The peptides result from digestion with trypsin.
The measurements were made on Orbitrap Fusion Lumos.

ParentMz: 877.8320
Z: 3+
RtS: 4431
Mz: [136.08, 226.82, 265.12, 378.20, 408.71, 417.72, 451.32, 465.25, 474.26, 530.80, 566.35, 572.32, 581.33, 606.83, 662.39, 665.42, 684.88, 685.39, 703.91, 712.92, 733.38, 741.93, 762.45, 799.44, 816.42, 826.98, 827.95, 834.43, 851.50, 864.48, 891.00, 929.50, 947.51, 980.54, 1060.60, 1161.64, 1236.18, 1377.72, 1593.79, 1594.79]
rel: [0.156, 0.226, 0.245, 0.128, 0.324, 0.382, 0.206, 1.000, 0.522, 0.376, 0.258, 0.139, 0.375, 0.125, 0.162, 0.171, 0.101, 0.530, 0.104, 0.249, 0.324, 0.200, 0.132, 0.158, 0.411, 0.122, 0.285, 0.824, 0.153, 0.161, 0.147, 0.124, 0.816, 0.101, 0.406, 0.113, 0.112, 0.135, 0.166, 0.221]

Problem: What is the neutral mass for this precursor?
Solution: Computed: 2630.474 Da. Method: (m/z − 1.00728) × 3.

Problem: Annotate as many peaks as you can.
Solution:
451.32: y1 +K[+304.2071]
566.35: y2 +D
665.42: y3 +V
851.50: y4 +W
980.54: y5 +E
834.43: y11^2+
662.39: b6^2+
712.92: b7^2+ +T
762.45: b8^2+ +V
891.00: b10^2+ +QE
703.91: b7-H2O^2+

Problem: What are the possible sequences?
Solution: [+304.2071]-K[+304.2071]LNTEETVQEWVDK[+304.2071]
Probability: 0.99

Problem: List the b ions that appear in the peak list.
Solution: b6, b7, b8 and b10.